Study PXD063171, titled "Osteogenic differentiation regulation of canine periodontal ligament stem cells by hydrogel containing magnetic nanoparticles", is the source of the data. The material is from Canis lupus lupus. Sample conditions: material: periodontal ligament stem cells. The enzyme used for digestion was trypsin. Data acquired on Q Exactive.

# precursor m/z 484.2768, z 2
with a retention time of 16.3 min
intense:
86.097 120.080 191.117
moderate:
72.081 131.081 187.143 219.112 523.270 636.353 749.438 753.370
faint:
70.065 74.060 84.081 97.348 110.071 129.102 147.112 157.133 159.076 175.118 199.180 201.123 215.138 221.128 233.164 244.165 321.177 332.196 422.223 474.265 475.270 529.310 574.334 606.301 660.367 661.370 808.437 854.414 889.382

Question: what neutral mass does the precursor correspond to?
966.539 Da = 2 × (m/z − 1.00728).

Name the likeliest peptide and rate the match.
AFLLTTSSK - almost certain

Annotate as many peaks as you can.
74.06 imm. T; 84.08 imm. K-17; 86.10 imm. L/I; 120.08 imm. F; 129.10 y1-18; 147.11 y1; 187.14 int(LT-28); 191.12 a2; 215.14 int(LT); 219.11 b2; 321.18 y3; 332.20 b3; 422.22 y4; 475.27 precursor-18^2; 523.27 y5; 636.35 y6; 749.44 y7

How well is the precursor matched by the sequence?
Error +0.5 ppm vs. calculated m/z 484.2766.

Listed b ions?
b2 and b3.